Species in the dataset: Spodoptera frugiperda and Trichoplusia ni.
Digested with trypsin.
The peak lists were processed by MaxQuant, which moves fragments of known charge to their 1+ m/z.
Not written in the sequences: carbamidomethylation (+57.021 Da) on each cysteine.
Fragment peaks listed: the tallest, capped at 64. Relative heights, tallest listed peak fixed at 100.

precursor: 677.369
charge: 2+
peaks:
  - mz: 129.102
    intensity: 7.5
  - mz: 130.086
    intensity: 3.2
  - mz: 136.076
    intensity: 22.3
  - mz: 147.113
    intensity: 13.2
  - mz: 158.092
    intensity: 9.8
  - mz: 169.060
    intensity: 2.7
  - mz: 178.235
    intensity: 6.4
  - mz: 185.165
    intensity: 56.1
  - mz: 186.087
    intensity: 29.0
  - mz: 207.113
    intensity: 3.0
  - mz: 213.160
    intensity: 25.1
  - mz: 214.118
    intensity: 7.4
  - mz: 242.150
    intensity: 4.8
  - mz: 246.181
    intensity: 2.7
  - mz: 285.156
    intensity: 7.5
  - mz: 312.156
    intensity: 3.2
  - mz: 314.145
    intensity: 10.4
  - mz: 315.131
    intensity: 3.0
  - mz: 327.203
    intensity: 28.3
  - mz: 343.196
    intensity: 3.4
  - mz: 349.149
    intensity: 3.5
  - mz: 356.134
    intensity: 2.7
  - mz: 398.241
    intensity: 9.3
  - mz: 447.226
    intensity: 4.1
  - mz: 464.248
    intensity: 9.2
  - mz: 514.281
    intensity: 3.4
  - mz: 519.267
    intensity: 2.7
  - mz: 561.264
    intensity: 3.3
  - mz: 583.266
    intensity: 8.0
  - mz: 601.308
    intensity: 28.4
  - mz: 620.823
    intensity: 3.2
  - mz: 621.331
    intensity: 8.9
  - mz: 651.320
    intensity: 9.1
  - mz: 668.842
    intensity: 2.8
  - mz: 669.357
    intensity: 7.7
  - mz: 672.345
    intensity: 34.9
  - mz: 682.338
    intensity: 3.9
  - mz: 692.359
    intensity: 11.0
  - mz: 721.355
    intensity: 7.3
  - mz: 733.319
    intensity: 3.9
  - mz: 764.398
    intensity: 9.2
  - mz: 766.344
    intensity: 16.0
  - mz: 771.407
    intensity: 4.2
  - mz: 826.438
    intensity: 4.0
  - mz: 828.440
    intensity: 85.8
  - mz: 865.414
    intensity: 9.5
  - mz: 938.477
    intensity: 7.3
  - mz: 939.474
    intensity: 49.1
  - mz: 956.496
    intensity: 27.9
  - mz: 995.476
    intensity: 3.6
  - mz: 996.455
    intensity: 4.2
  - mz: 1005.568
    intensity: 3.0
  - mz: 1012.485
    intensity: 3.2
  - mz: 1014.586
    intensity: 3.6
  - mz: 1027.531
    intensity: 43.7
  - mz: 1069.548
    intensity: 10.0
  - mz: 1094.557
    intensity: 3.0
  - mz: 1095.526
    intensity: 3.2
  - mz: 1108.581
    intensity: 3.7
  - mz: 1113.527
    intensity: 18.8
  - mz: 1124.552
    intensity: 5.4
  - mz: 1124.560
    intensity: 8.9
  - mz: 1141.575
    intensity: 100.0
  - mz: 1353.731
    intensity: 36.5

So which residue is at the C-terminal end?
Lysine, K.

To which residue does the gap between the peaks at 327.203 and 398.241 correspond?
The two peaks differ by 71.038; this matches alanine (A), residue mass 71.037.

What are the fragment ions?
- 1141.575: y10
- 828.440: y7
- 185.165: a2
- 939.474: y8-NH3
- 1027.531: y9
- 1353.731: precursor
- 672.345: y5
- 186.087: internal NA
- 601.308: y4
- 327.203: b3
- 956.496: y8
- 213.160: b2
- 147.113: y1
- 314.145: internal NAQ
- 158.092: internal NA-CO
- 398.241: b4
- 464.248: y3
- 129.102: y1-H2O
- 285.156: internal VNA
- 214.118: internal VN
- 1124.552: y10-NH3
- 771.407: y6
- 447.226: y3-NH3
- 130.086: y1-NH3
- 620.823: y11(2+)
- 356.134: internal HW[Dioxidation]
- 246.181: y2

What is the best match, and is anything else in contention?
{"LVNAQGVAHW[Dioxidation]VK": "90%"}

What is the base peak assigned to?
At m/z 1141.575: y10, corresponding to the last 10 residues (NAQGVAHWVK), charge 1+.

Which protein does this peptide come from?
Catalase (LOC113495760, A0A7E5VQN8, Trichoplusia ni), residues 220 to 231.

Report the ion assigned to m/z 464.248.
m/z 464.248 = y3; the last 3 residues (WVK), charge 1+.

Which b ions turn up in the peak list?
b2, b3 and b4.